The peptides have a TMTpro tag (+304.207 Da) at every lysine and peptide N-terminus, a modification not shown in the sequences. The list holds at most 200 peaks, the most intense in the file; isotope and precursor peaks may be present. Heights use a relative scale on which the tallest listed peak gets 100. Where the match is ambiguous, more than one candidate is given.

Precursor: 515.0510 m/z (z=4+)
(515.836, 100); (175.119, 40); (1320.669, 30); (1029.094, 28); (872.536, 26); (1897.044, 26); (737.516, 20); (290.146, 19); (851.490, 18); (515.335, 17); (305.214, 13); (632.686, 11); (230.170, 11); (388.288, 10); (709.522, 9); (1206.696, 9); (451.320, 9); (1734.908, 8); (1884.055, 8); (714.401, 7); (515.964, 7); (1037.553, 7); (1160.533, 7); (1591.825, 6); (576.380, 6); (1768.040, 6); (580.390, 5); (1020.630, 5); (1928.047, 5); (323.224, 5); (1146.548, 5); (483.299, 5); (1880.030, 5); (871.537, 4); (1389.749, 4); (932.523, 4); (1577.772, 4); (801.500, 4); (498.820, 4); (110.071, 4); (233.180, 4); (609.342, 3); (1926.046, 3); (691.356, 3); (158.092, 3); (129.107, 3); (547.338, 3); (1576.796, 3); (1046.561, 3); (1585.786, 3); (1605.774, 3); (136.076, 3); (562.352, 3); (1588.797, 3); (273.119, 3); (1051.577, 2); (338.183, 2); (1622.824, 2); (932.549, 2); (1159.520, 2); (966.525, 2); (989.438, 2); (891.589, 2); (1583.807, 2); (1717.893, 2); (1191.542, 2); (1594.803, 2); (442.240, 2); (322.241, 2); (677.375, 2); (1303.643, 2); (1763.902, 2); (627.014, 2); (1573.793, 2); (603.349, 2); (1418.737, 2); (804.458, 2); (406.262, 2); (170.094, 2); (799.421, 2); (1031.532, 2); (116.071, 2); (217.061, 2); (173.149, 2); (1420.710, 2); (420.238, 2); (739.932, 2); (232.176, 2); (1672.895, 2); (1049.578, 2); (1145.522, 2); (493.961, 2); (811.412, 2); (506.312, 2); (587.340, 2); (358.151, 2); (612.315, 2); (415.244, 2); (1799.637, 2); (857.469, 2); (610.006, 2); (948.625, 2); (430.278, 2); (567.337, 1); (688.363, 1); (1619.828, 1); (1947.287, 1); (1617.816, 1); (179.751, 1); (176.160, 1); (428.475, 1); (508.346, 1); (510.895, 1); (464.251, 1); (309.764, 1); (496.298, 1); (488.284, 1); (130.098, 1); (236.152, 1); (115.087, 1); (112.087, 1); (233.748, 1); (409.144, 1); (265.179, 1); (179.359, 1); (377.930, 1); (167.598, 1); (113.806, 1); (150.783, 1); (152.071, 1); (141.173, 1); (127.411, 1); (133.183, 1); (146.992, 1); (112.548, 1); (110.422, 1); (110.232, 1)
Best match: KPGEADKEDR, probability 99%
Monoisotopic mass: 2056.1735 Da
Mass error: +0.7 ppm
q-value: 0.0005
From protein: Intraflagellar transport protein 140 homolog (Ift140, E9PY46)
Residues: 734-743
Species: Mus musculus
Stretches of unproven order: K7-E8
Annotated peaks:
y1 +R 175.119
y2 +D 290.146
y4 +KE 851.490
y5 +D 966.525
y6 +A 1037.553
y8^2 +GE 612.315
y9 +P 1320.669
b1 +K 737.516
b3 +PG 891.589
b4 +E 1020.630
b6 +AD 1206.696
b8 +KE 1768.040
y1-17 158.092
y2-17 273.119
y9-17 1303.643
a1 709.522
prec^2 1029.094
internal DKE 677.375
immonium R-17 112.087
intact tag 305.214

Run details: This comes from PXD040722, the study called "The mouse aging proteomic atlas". The biological material was derived from Mus musculus. Conditions of this sample: strain: C57BL/6J; genotype: wild type; mixed in run: ages 6, 15, 24 and 30 months. Proteolysis was carried out with trypsin. Mass spectrometer used: Orbitrap Fusion Lumos.